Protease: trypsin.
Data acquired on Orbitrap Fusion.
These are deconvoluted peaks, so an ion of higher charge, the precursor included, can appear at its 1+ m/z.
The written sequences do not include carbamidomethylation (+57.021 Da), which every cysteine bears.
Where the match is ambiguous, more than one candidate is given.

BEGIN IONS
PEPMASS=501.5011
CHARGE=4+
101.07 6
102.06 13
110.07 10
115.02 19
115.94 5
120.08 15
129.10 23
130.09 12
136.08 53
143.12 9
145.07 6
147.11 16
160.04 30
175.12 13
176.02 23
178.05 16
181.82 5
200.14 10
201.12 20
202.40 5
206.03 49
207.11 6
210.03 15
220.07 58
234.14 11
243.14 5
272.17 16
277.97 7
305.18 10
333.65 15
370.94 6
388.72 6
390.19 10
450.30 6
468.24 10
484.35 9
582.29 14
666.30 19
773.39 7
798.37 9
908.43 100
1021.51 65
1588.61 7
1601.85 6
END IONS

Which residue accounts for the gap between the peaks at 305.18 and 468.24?
A residue mass of 163.06, that of tyrosine (Y), matches the observed gap of 163.06.

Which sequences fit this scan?
RQEDHIELIASENYASK
Reliability: 99%
Alternatives: none

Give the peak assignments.
- imm(Q), 101.07
- imm(E), 102.06
- imm(H), 110.07
- y1-18, 129.10
- y1-17, 130.09
- imm(Y), 136.08
- y1, 147.11
- y2, 234.14
- int(IE), 243.14
- y3, 305.18
- b5(2+), 333.65
- b6(2+), 390.19
- y4, 468.24
- y5, 582.29
- b5, 666.30
- y7, 798.37
- b7, 908.43
- b8, 1021.51

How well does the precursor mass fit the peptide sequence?
Theoretical m/z = 501.5012, thus error = -0.1 ppm.

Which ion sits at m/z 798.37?
The signal at m/z 798.37 corresponds to y7, namely the last 7 residues (SENYASK), charge 1+.

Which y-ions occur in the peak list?
y1, y2, y3, y4, y5 and y7.

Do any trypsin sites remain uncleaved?
1, on the C-terminal side of R1.